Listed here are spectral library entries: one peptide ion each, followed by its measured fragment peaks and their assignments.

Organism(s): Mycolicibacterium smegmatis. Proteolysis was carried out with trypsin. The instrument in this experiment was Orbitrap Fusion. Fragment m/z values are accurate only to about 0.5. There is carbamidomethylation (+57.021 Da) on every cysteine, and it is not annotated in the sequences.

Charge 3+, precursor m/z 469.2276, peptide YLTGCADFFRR
<pre>
mz: 130.1, int: 8
mz: 131.1, int: 7
mz: 133.0, int: 11
mz: 136.2, int: 100 [imm. Y]
mz: 137.1, int: 7
mz: 147.1, int: 9
mz: 155.1, int: 7
mz: 158.1, int: 5 [y1-17]
mz: 159.1, int: 9
mz: 173.2, int: 9
mz: 175.1, int: 27 [y1]
mz: 176.1, int: 4
mz: 183.1, int: 7
mz: 186.0, int: 3
mz: 187.1, int: 4
mz: 198.1, int: 3
mz: 200.2, int: 10
mz: 201.2, int: 10
mz: 204.1, int: 4
mz: 218.0, int: 4
mz: 228.3, int: 6
mz: 232.1, int: 5
mz: 233.1, int: 3
mz: 249.1, int: 38 [a2]
mz: 250.0, int: 5
mz: 277.1, int: 5 [b2]
mz: 303.2, int: 5
mz: 304.4, int: 6
mz: 305.3, int: 4
mz: 313.3, int: 37 [y4^2 or y2-18]
mz: 314.2, int: 8
mz: 319.0, int: 4
mz: 347.1, int: 6
mz: 357.1, int: 4
mz: 371.1, int: 5
mz: 404.2, int: 11
mz: 450.3, int: 11
mz: 461.3, int: 5
mz: 478.4, int: 5 [y3]
mz: 479.4, int: 7
mz: 486.2, int: 6 [y7^2]
mz: 514.7, int: 17 [y8^2]
mz: 515.4, int: 11
mz: 533.3, int: 7
mz: 543.4, int: 11
mz: 563.4, int: 10
mz: 565.5, int: 66 [y9^2]
mz: 570.4, int: 9
mz: 579.5, int: 22
mz: 608.4, int: 7
mz: 615.0, int: 9
mz: 622.0, int: 12 [y10^2]
mz: 625.4, int: 4 [y4]
mz: 646.4, int: 12
mz: 710.4, int: 6
mz: 723.5, int: 8
mz: 769.6, int: 4
mz: 790.3, int: 6
mz: 791.4, int: 4
mz: 794.5, int: 12
mz: 795.5, int: 4
mz: 955.5, int: 3
mz: 973.4, int: 4
mz: 1011.5, int: 6
</pre>
Estimated confidence: high

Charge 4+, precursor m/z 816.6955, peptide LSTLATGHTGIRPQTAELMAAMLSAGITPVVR
<pre>
mz: 131.1, int: 6
mz: 159.0, int: 10
mz: 175.2, int: 7 [y1]
mz: 185.2, int: 6
mz: 199.1, int: 5
mz: 200.1, int: 8
mz: 216.1, int: 9
mz: 217.2, int: 6
mz: 288.2, int: 6
mz: 299.2, int: 4
mz: 302.1, int: 5 [b3]
mz: 314.2, int: 9
mz: 327.4, int: 7
mz: 386.4, int: 5
mz: 394.2, int: 4
mz: 405.3, int: 6
mz: 430.1, int: 5
mz: 458.5, int: 6
mz: 470.3, int: 24 [y4]
mz: 503.3, int: 6
mz: 529.1, int: 5
mz: 564.3, int: 8
mz: 571.4, int: 32 [y5]
mz: 572.4, int: 8
mz: 579.2, int: 9 [b17^3]
mz: 597.1, int: 8
mz: 600.8, int: 8
mz: 674.5, int: 6
mz: 677.3, int: 9
mz: 684.4, int: 20 [y6]
mz: 685.6, int: 6 [y6 M+1]
mz: 707.6, int: 6
mz: 741.5, int: 76 [y7]
mz: 742.5, int: 22 [y7 M+1]
mz: 743.4, int: 7
mz: 791.3, int: 7
mz: 792.5, int: 6
mz: 803.5, int: 7 [b16^2]
mz: 812.6, int: 19
mz: 814.4, int: 6
mz: 826.5, int: 11
mz: 868.1, int: 32 [b17^2]
mz: 868.8, int: 19
mz: 899.5, int: 28 [y9]
mz: 900.5, int: 18 [y9 M+1]
mz: 910.7, int: 9
mz: 916.0, int: 10
mz: 924.7, int: 68 [b18^2]
mz: 925.6, int: 18
mz: 976.5, int: 8
mz: 981.6, int: 8
mz: 990.3, int: 62 [b19^2]
mz: 991.1, int: 20
mz: 1025.9, int: 60 [b20^2]
mz: 1026.8, int: 16
mz: 1035.9, int: 13
mz: 1047.4, int: 29
mz: 1052.2, int: 13 [b21-18^2]
mz: 1061.3, int: 100 [b21^2]
mz: 1062.3, int: 37
mz: 1109.2, int: 6
mz: 1113.4, int: 6
mz: 1127.0, int: 34 [b22^2]
mz: 1176.6, int: 8
</pre>
Estimated confidence: high

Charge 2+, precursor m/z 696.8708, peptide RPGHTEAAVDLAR
<pre>
mz: 157.0, int: 15
mz: 158.1, int: 8
mz: 175.2, int: 43 [y1]
mz: 176.2, int: 2
mz: 229.2, int: 6 [y2-17]
mz: 246.2, int: 3 [y2]
mz: 254.1, int: 8 [b2]
mz: 311.3, int: 2 [b3]
mz: 324.2, int: 3
mz: 325.7, int: 2
mz: 342.1, int: 2
mz: 359.3, int: 90 [y3]
mz: 360.2, int: 8 [y3 M+1]
mz: 375.1, int: 3
mz: 402.1, int: 5
mz: 410.7, int: 12 [b8^2]
mz: 448.2, int: 2 [b4]
mz: 451.8, int: 3
mz: 457.2, int: 3 [y4-17]
mz: 474.3, int: 3 [y4]
mz: 487.8, int: 3
mz: 509.2, int: 7
mz: 517.8, int: 39 [b10^2]
mz: 533.0, int: 4
mz: 542.1, int: 3
mz: 560.5, int: 4
mz: 574.2, int: 3
mz: 601.5, int: 3
mz: 609.9, int: 5
mz: 619.0, int: 5 [y12^2]
mz: 623.9, int: 3
mz: 666.5, int: 7
mz: 667.5, int: 22
mz: 675.0, int: 12
mz: 676.1, int: 7
mz: 678.5, int: 6 [b6]
mz: 688.1, int: 100 [parent-18^2]
mz: 688.8, int: 73 [parent-17^2]
mz: 749.4, int: 2 [b7]
mz: 750.4, int: 2
mz: 820.4, int: 6 [b8]
mz: 821.5, int: 2 [b8 M+1]
mz: 844.5, int: 5 [y8]
mz: 902.6, int: 3 [b9-17]
mz: 919.6, int: 6 [b9]
mz: 936.6, int: 2
mz: 945.5, int: 7 [y9]
mz: 946.6, int: 4 [y9 M+1]
mz: 1016.5, int: 2 [b10-18]
mz: 1017.5, int: 18 [b10-17]
mz: 1018.5, int: 4 [b10-17 M+1]
mz: 1034.6, int: 62 [b10]
mz: 1035.5, int: 19 [b10 M+1]
mz: 1082.5, int: 3 [y10]
mz: 1139.6, int: 6 [y11]
mz: 1147.6, int: 6 [b11]
mz: 1148.7, int: 3 [b11 M+1]
mz: 1173.7, int: 2
mz: 1190.7, int: 9 [a12]
mz: 1191.6, int: 3
mz: 1218.7, int: 14 [b12]
mz: 1219.6, int: 3
mz: 1236.7, int: 24 [y12]
mz: 1237.7, int: 6 [y12 M+1]
</pre>
Estimated confidence: high

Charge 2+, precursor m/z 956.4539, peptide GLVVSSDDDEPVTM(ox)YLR
<pre>
mz: 143.1, int: 26 [a2]
mz: 159.2, int: 6
mz: 170.4, int: 5
mz: 171.1, int: 62 [b2]
mz: 172.2, int: 6
mz: 175.1, int: 20 [y1]
mz: 185.1, int: 6
mz: 187.1, int: 8
mz: 197.1, int: 7
mz: 199.2, int: 13
mz: 213.1, int: 6
mz: 225.2, int: 30
mz: 226.1, int: 7
mz: 229.1, int: 5
mz: 258.1, int: 10
mz: 270.2, int: 100 [b3 or y2-18]
mz: 271.1, int: 16
mz: 272.1, int: 5
mz: 288.2, int: 10 [y2]
mz: 312.2, int: 9
mz: 324.1, int: 5
mz: 327.2, int: 4
mz: 339.3, int: 5
mz: 341.2, int: 7 [a4]
mz: 342.2, int: 4
mz: 357.2, int: 11
mz: 369.3, int: 10 [b4]
mz: 416.5, int: 5
mz: 426.3, int: 6
mz: 428.3, int: 4 [a5]
mz: 451.2, int: 13 [y3]
mz: 456.2, int: 5 [b5]
mz: 508.2, int: 5
mz: 520.2, int: 4
mz: 534.3, int: 4
mz: 598.4, int: 9 [y4]
mz: 601.4, int: 5
mz: 635.3, int: 7
mz: 699.3, int: 17 [y5]
mz: 700.3, int: 4 [y5 M+1]
mz: 831.5, int: 41
mz: 832.5, int: 21
mz: 895.5, int: 42 [y7]
mz: 896.5, int: 27 [y7 M+1]
mz: 897.5, int: 5
mz: 960.5, int: 17
mz: 961.5, int: 12
mz: 1007.0, int: 5
mz: 1024.6, int: 15 [y8]
mz: 1025.6, int: 9 [y8 M+1]
mz: 1047.5, int: 12
mz: 1075.6, int: 7
mz: 1076.5, int: 7
mz: 1140.6, int: 4
mz: 1190.5, int: 7
mz: 1191.6, int: 4
mz: 1254.5, int: 9 [y10]
mz: 1255.5, int: 7 [y10 M+1]
mz: 1305.6, int: 6
mz: 1306.6, int: 8
mz: 1370.6, int: 5
mz: 1392.6, int: 5
mz: 1393.6, int: 5
mz: 1480.7, int: 5
</pre>
Estimated confidence: high

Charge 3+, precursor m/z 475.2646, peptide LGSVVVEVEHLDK
<pre>
mz: 129.1, int: 22 [y1-18]
mz: 130.1, int: 23 [y1-17]
mz: 141.1, int: 15
mz: 143.1, int: 18 [a2]
mz: 145.1, int: 8
mz: 147.1, int: 17 [y1]
mz: 159.0, int: 43
mz: 171.1, int: 100 [b2]
mz: 183.2, int: 10
mz: 187.1, int: 30
mz: 199.2, int: 34
mz: 201.2, int: 13
mz: 223.2, int: 8
mz: 226.2, int: 78
mz: 229.1, int: 20
mz: 232.1, int: 10
mz: 240.1, int: 17 [b3-18]
mz: 241.2, int: 8
mz: 244.1, int: 21 [y2-18]
mz: 251.1, int: 21
mz: 258.1, int: 13 [b3]
mz: 262.1, int: 14 [y2]
mz: 267.2, int: 15
mz: 286.2, int: 12
mz: 315.2, int: 9
mz: 325.2, int: 10
mz: 328.1, int: 12
mz: 343.1, int: 10
mz: 366.1, int: 25
mz: 367.2, int: 8
mz: 375.2, int: 11 [y3]
mz: 380.2, int: 10
mz: 426.4, int: 20
mz: 427.2, int: 9
mz: 440.3, int: 15
mz: 441.3, int: 8
mz: 484.6, int: 16
mz: 495.3, int: 28 [y4-17]
mz: 496.3, int: 12 [y4-17 M+1]
mz: 512.2, int: 34 [y4]
mz: 513.3, int: 11 [y4 M+1]
mz: 545.3, int: 10
mz: 566.3, int: 9
mz: 594.3, int: 24
mz: 595.3, int: 9
mz: 608.3, int: 10
mz: 623.3, int: 9 [y5-18]
mz: 641.3, int: 20 [y5]
mz: 642.3, int: 8 [y5 M+1]
mz: 707.4, int: 16
mz: 708.4, int: 11
mz: 723.1, int: 9
mz: 740.4, int: 28 [y6]
mz: 741.4, int: 10 [y6 M+1]
mz: 851.5, int: 19 [y7-18]
mz: 852.4, int: 13 [y7-18 M+1]
mz: 869.4, int: 54 [y7]
mz: 870.4, int: 30 [y7 M+1]
mz: 871.3, int: 9
mz: 968.5, int: 38 [y8]
mz: 969.5, int: 34
mz: 970.5, int: 9
mz: 1067.6, int: 18 [y9]
mz: 1068.6, int: 13 [y9 M+1]
</pre>
Estimated confidence: high

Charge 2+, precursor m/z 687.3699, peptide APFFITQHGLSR
<pre>
mz: 129.1, int: 37
mz: 130.2, int: 15
mz: 136.0, int: 100
mz: 137.1, int: 20
mz: 141.2, int: 12 [a2]
mz: 143.1, int: 11
mz: 147.1, int: 15
mz: 155.2, int: 15
mz: 173.1, int: 32
mz: 175.1, int: 37 [y1]
mz: 185.1, int: 13
mz: 187.1, int: 12
mz: 193.1, int: 58
mz: 194.1, int: 25
mz: 199.1, int: 14
mz: 200.1, int: 12
mz: 201.1, int: 27
mz: 218.3, int: 11
mz: 221.1, int: 25
mz: 235.1, int: 19
mz: 249.2, int: 36
mz: 258.0, int: 16
mz: 277.1, int: 18
mz: 289.1, int: 15
mz: 290.2, int: 35
mz: 291.2, int: 18
mz: 308.1, int: 22
mz: 343.2, int: 16
mz: 355.3, int: 13
mz: 357.2, int: 12 [y3-18]
mz: 358.1, int: 17
mz: 374.9, int: 15
mz: 416.4, int: 14
mz: 427.4, int: 13
mz: 435.3, int: 18 [a4]
mz: 449.3, int: 15
mz: 450.3, int: 16
mz: 451.3, int: 15
mz: 491.3, int: 11
mz: 498.3, int: 11
mz: 521.8, int: 12
mz: 550.4, int: 14
mz: 569.3, int: 17 [y5]
mz: 614.0, int: 21
mz: 651.7, int: 19
mz: 657.3, int: 12
mz: 738.1, int: 12
mz: 779.4, int: 26
mz: 780.4, int: 41
mz: 781.4, int: 43 [y7-17]
mz: 782.5, int: 15 [y7-17 M+1]
mz: 788.5, int: 11 [b7-17]
mz: 823.3, int: 13
mz: 892.6, int: 13
mz: 899.5, int: 11
mz: 911.5, int: 14 [y8]
mz: 912.5, int: 19
mz: 951.4, int: 22
mz: 952.4, int: 26
mz: 953.5, int: 22
mz: 1065.5, int: 11
mz: 1066.5, int: 11
mz: 1152.5, int: 12
mz: 1205.7, int: 11 [y10]
</pre>
Estimated confidence: high